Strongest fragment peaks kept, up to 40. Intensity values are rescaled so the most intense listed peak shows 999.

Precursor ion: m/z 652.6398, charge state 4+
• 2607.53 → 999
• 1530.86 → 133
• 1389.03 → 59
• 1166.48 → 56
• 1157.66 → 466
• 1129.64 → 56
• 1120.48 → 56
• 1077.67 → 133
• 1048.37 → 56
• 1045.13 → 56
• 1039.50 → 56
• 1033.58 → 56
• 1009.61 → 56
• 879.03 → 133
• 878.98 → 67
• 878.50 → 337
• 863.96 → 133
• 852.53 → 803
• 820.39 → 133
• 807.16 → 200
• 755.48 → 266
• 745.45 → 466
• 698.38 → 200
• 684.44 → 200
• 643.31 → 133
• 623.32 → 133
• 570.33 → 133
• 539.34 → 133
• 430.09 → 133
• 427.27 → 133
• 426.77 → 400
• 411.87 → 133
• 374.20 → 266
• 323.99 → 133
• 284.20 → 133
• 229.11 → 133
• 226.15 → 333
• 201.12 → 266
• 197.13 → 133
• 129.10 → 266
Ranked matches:
1. STGKPVGAGPSGPKPIVPKPAVAKPAAK - 0.90
Modified residues: none; Chemical formula: C119H203N33O32; Precursor mass error: +1.1 ppm; Share of listed intensity explained: 68%; Observed mass: 2606.530 Da; Order not shown by the fragments: S1-T2, G3-K4, P5-V6, G7-A8, G9-V17, P18-K19, V22-K28
Explained peaks:
• 2607.53 → 999 precursor+
• 1530.86 → 133 b17+
• 1389.03 → 59 n/a
• 1166.48 → 56 n/a
• 1157.66 → 466 n/a
• 1129.64 → 56 n/a
• 1120.48 → 56 n/a
• 1077.67 → 133 y11+
• 1048.37 → 56 n/a
• 1045.13 → 56 n/a
• 1039.50 → 56 n/a
• 1033.58 → 56 n/a
• 1009.61 → 56 n/a
• 879.03 → 133 n/a
• 878.98 → 67 n/a
• 878.50 → 337 b19++
• 863.96 → 133 n/a
• 852.53 → 803 y9+
• 820.39 → 133 n/a
• 807.16 → 200 y26+++
• 755.48 → 266 y8+
• 745.45 → 466 y24+++
• 698.38 → 200 b8+
• 684.44 → 200 y7+
• 643.31 → 133 n/a
• 623.32 → 133 n/a
• 570.33 → 133 b6+
• 539.34 → 133 y11++
• 430.09 → 133 n/a
• 427.27 → 133 n/a
• 426.77 → 400 y9++
• 411.87 → 133 n/a
• 374.20 → 266 b4+
• 323.99 → 133 n/a
• 284.20 → 133 n/a
• 229.11 → 133 n/a
• 226.15 → 333 internal-KP
• 201.12 → 266 y2-NH3+
• 197.13 → 133 n/a
• 129.10 → 266 y1-H2O+

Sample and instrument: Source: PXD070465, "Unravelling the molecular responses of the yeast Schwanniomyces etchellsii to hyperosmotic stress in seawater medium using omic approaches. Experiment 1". Sample details: organism: Schwanniomyces etchellsii; strain: CECT 11406; material: yeast cells. Protease used: trypsin. MS/MS acquired on TripleTOF 6600+.